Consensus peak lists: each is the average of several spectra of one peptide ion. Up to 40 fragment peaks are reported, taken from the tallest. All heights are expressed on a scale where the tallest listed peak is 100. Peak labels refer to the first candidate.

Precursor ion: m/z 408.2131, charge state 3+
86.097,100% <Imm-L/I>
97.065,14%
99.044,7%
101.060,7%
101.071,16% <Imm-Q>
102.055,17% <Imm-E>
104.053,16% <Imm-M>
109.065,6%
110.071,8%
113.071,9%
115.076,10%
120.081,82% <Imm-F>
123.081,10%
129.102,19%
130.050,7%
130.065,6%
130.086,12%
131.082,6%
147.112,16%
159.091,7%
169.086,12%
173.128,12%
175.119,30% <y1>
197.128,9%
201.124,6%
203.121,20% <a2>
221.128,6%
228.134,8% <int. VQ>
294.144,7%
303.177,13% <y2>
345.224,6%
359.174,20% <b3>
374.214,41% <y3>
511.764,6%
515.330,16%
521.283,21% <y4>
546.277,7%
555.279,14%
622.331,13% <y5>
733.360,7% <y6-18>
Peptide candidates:
1) MVQLETFAQR (0.99)
Elemental formula: C53H87N15O16S; Calculated monoisotopic mass: 1221.6176 Da; Bond coverage: 6 of 9; Protein match: Spermidine/putrescine import ATP-binding protein PotA (potA, P69874); Position in protein: 134-143; Species: Escherichia coli; Stretches of unproven order: M1-Q3, L4-E5

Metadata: Source species: Escherichia coli. Tandem mass spectra were obtained by HCD.